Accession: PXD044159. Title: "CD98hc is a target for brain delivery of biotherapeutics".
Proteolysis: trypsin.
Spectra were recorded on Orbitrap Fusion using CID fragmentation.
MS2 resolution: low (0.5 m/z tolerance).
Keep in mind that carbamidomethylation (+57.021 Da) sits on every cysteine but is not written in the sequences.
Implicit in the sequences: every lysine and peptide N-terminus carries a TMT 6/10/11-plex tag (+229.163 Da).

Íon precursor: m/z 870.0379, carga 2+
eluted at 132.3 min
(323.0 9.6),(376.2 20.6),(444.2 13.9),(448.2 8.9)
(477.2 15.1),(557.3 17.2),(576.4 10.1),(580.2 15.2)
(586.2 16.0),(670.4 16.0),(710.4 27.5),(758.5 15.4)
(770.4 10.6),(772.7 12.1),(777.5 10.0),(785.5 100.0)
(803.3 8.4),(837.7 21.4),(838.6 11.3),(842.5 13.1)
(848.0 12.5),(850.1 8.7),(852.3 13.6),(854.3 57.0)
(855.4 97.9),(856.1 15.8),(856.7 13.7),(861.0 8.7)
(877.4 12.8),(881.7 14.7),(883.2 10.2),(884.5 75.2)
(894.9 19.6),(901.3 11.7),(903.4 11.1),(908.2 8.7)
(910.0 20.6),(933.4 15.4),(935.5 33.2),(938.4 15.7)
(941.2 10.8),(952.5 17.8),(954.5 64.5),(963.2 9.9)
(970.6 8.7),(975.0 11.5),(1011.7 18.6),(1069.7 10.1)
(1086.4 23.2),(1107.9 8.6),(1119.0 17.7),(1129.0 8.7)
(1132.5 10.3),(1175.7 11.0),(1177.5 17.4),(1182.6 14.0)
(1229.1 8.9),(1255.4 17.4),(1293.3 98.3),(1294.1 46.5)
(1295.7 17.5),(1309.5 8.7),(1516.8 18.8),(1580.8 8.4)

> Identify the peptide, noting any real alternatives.
TLILDVPPGVEK - confident, 99%

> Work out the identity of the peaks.
376.2 = y1, 444.2 = b2, 557.3 = b3, 670.4 = b4, 758.5 = y5, 785.5 = b5, 855.4 = y6, 861.0 = precursor-H2O²⁺, 884.5 = b6, 954.5 = y7, 1069.7 = y8, 1182.6 = y9, 1295.7 = y10

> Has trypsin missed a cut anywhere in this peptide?
No missed cleavages.

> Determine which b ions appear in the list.
b2, b3, b4, b5 and b6.